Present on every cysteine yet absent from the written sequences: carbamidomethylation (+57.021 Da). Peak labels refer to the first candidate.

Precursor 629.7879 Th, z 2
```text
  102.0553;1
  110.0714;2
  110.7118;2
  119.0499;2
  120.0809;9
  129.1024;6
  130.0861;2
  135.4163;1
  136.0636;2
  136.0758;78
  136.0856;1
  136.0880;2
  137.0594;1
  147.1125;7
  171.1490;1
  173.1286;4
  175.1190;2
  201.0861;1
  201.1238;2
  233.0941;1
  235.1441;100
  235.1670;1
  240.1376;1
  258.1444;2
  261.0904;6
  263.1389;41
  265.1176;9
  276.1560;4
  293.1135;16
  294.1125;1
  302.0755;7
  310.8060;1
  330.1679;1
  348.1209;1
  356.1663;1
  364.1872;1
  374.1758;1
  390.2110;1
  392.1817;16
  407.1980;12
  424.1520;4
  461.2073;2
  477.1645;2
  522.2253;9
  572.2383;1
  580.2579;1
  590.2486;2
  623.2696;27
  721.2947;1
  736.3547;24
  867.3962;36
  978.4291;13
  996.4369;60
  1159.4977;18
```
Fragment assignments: 102.0553 is immonium E, 129.1024 is y1-H2O, 130.0861 is y1-NH3, 136.0758 is immonium Y, 147.1125 is y1, 233.0941 is int EM-CO, 235.1441 is a2, 258.1444 is y2-H2O, 261.0904 is int EM, 263.1389 is b2, 265.1176 is int YE-CO, 276.1560 is y2, 293.1135 is int YE, 330.1679 is int LTD, 348.1209 is int TDM, 364.1872 is a3, 374.1758 is b3-H2O, 392.1817 is b3, 407.1980 is y3, 424.1520 is int YEM, 461.2073 is int MLTD, 477.1645 is int TDME, 522.2253 is y4, 580.2579 is y9 2+, 623.2696 is y5, 736.3547 is y6, 867.3962 is y7, 978.4291 is y8-H2O, 996.4369 is y8, 1159.4977 is y9
Proposed sequence: VYEMLTDMEK, 0.99
Precursor mass error: -0.7 ppm; Bonds covered: 9 of 9; Precursor neutral mass: 1257.561 Da; Order not fixed by the main ion series: none

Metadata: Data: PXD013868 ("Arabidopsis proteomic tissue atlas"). Sample organism: Arabidopsis thaliana. Experimental condition: strain: Columbia-0; genotype: wild type. Digested with trypsin. Peptides were fragmented with HCD and the spectra were recorded on Q Exactive HF.